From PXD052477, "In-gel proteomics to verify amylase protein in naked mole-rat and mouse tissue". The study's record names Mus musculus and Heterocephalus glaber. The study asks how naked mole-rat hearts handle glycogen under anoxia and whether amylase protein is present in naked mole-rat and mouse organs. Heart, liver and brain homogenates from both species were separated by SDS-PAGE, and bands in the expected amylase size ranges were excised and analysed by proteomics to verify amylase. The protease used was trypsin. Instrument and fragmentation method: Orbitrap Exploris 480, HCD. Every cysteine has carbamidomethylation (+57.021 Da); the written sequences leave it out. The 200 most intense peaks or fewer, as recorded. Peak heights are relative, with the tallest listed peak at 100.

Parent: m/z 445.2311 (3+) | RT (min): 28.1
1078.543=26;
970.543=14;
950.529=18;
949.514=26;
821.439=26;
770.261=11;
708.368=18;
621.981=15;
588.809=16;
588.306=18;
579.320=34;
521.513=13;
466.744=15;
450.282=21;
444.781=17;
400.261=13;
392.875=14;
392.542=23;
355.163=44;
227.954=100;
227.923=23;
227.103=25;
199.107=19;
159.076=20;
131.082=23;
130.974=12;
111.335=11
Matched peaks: int PEQ (355.163), y4 (579.320), y6 (821.439), y8 (1078.543), y7 (949.514), int PE (227.103), a2 (131.082), y9(3+) (392.542), y3 (450.282), b2 (159.076), int PE-28 (199.107), y5 (708.368), y9(2+) (588.306), y9(2+) isotope (588.809), y7-17(2+) (466.744), y9(3+) isotope (392.875)
Proposed peptide: ASPEQLEEFRK, 0.99
Share of listed intensity explained: 60%
Bond coverage: 7 of 10
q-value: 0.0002
From protein: Alpha-1-acid glycoprotein 1 (LOC101726398, A0AAX6QW93)
Position in protein: 151-161
Protein's organism: Heterocephalus glaber
Observed mass: 1332.671 Da
Order not shown by the fragments: A1-S2, F9-K11